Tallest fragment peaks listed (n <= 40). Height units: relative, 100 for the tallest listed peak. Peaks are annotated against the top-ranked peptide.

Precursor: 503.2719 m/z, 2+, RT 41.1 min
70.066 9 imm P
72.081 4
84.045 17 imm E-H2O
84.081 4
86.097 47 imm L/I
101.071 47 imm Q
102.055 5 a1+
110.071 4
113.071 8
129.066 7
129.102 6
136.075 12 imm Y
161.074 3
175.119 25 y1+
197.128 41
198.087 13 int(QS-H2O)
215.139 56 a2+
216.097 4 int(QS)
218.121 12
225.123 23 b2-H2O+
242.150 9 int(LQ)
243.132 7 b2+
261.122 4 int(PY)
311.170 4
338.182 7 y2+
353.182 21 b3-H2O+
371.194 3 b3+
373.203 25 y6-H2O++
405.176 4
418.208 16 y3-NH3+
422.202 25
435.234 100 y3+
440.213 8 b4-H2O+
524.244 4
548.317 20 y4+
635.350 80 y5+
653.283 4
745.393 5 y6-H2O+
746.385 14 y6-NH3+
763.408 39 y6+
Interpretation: ELQSLPYR (0.99)
Mods: none
Theoretical neutral mass: 1004.5291 Da
Error: +0.2 ppm
Intensity explained: 83%
Bond coverage: 6 of 7
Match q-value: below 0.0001
Stretches of unproven order: E1-L2

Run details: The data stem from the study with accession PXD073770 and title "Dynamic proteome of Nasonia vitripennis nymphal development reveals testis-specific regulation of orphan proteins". The sample is from Nasonia vitripennis. Digestion enzyme: trypsin. Acquired on Q Exactive HF.